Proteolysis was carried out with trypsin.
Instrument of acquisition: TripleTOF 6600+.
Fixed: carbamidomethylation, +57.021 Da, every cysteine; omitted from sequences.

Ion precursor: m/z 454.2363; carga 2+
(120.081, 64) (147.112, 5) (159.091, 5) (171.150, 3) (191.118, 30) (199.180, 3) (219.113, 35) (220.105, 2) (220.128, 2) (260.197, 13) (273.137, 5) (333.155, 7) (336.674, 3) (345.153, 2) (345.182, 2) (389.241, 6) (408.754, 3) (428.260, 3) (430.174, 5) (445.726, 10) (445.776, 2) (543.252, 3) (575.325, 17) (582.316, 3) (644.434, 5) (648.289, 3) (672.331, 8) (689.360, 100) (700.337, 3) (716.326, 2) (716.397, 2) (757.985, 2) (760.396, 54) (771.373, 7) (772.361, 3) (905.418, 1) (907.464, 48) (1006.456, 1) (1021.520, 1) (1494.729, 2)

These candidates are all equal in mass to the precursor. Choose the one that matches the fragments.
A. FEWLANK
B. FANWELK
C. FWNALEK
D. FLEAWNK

The answer is B. How many b and y ions does each candidate match? 2 for A, 10 for B, 3 for C and 2 for D.

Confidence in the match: secure, 99%
Interpreted peaks: 689.360: y5; 120.081: imm F; 760.396: y6; 907.464: precursor; 219.113: b2; 191.118: a2; 575.325: y4; 260.197: y2; 445.726: precursor-17^2; 672.331: y5-17; 333.155: b3; 389.241: y3; 147.112: y1; 159.091: imm W; 430.174: int NWE; 336.674: y5-17^2; 543.252: int NWEL; 648.289: b5; 345.182: y5^2